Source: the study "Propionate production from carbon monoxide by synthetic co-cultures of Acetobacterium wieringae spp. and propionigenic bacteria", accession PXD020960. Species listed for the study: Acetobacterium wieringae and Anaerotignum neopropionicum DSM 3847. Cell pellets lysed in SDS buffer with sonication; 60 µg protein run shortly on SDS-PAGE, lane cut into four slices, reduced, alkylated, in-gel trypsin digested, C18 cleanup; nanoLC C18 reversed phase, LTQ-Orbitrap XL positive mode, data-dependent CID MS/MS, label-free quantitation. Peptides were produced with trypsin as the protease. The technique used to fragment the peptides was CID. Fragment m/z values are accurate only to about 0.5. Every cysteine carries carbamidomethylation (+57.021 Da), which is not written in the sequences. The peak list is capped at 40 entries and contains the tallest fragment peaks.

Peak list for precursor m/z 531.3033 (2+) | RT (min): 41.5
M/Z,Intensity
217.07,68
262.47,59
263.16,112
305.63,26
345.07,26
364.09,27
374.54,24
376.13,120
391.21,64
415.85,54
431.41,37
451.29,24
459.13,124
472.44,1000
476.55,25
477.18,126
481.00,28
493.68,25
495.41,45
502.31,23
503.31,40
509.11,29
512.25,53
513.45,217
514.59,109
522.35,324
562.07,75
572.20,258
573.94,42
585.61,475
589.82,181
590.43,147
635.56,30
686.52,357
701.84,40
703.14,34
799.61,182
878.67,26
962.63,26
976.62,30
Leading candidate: FDLTLPLSR
Match confidence: 99%
Modified residues: none | Chemical formula: C49H80N12O14 | Precursor error: +0.3 ppm | Bonds covered: 4 of 8 | Observed mass: 1060.592 Da | Order not shown by the fragments: F1-D2, P6-R9
Assigned peaks:
472.44 → y4
585.61 → y5
686.52 → y6
799.61 → y7
263.16 → b2
376.13 → b3
477.18 → b4
590.43 → b5
459.13 → b4-H2O
522.35 → p-H2O++